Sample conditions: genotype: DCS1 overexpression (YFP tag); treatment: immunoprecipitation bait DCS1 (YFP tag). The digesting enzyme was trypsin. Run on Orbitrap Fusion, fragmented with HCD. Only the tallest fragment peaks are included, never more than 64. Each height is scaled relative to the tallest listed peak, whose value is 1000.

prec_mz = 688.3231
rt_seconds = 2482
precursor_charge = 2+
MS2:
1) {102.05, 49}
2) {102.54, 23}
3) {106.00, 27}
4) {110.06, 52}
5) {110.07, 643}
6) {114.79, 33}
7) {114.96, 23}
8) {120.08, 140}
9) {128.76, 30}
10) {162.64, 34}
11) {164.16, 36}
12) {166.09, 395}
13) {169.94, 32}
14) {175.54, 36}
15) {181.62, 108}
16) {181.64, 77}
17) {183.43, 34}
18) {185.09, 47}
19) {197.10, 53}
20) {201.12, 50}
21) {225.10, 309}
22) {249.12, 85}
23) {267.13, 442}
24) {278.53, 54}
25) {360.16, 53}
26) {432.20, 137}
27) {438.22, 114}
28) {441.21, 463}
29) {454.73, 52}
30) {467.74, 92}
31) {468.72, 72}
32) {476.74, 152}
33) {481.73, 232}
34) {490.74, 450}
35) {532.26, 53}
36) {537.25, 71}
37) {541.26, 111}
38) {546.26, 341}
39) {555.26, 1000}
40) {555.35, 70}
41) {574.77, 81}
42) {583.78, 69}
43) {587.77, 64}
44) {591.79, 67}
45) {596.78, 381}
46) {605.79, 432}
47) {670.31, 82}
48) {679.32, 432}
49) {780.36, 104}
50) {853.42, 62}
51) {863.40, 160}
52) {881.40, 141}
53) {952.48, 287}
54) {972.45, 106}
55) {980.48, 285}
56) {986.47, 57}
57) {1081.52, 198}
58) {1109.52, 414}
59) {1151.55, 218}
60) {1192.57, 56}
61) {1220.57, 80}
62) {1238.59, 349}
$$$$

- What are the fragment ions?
  102.05 [immonium E]; 110.07 [immonium H]; 120.08 [immonium F]; 166.09 [y1]; 197.10 [a2]; 201.12 [internal TV]; 225.10 [b2]; 249.12 [y2-H2O]; 267.13 [y2]; 432.20 [b9-H2O^2]; 438.22 [b4]; 441.21 [b9^2]; 481.73 [b10-H2O^2]; 490.74 [b10^2]; 546.26 [b11-H2O^2]; 555.26 [b11^2]; 596.78 [b12-H2O^2]; 605.79 [b12^2]; 679.32 [precursor-H2O^2]; 780.36 [b8]; 863.40 [b9-H2O]; 881.40 [b9]; 952.48 [a10]; 980.48 [b10]; 1081.52 [a11]; 1109.52 [b11]; 1151.55 [y11]; 1220.57 [y12-H2O]; 1238.59 [y12]

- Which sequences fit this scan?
  HSGRPGGMTVETF - almost certain, 99%

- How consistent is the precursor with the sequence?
  The deviation from the calculated m/z of 688.3248 is -2.5 ppm.